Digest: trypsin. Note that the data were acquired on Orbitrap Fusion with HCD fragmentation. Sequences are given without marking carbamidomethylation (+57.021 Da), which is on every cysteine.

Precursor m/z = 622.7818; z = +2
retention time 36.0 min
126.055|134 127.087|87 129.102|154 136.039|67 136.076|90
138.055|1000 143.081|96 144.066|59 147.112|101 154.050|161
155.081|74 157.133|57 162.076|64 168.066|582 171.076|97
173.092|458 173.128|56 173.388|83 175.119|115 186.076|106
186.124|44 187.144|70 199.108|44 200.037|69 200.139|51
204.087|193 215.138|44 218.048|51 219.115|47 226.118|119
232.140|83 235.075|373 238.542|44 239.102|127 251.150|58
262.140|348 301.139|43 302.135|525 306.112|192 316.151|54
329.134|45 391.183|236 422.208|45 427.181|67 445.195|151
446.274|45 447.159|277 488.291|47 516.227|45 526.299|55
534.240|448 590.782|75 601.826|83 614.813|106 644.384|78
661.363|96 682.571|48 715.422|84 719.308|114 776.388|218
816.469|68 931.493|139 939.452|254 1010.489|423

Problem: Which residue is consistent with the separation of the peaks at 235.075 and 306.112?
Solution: The spacing of 71.037 matches alanine (A), whose residue mass is 71.037.

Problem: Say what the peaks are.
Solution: y1 = 175.119, y2 = 232.140, y4 = 446.274, y6 = 661.363, y7 = 776.388, y8 = 939.452, y9 = 1010.489, b2 = 235.075, b3 = 306.112, b2-CH4SO = 171.076, precursor-CH4SO++ = 590.782, imm Y = 136.076

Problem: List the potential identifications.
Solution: SM[Oxidation]AYDNTTLGR
Estimated confidence: almost certain, 99%
Other contenders: none